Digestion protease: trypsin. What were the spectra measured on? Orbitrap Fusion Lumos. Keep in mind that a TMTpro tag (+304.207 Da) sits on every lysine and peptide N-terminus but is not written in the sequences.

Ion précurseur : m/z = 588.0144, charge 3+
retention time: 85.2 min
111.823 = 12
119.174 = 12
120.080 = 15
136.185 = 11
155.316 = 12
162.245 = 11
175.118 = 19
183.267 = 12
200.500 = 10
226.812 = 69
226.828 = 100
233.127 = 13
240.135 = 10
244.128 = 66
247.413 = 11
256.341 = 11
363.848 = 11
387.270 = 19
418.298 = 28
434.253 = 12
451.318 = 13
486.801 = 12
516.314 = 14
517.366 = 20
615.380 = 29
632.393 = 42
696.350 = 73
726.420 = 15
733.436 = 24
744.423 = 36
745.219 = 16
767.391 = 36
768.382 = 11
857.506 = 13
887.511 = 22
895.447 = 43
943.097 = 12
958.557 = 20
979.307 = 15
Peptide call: LVDTATLEVEVLR [99%]
Modifications: only the fixed ones; Elemental formula: C72[13C]7H137N17[15N]2O25; Calculated monoisotopic mass: 1761.0209 Da; Precursor mass error: +0.3 ppm; Share of listed intensity explained: 31%; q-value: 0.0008; Order not shown by the fragments: V11-L12
Assigned peaks:
| m/z | ion |
|---|---|
| 175.118 | y1+ |
| 387.270 | y3+ |
| 418.298 | b1+ |
| 516.314 | y4+ |
| 517.366 | b2+ |
| 615.380 | y5+ |
| 632.393 | b3+ |
| 733.436 | b4+ |
| 744.423 | y6+ |
| 857.506 | y7+ |
| 887.511 | b6-H2O+ |
| 958.557 | y8+ |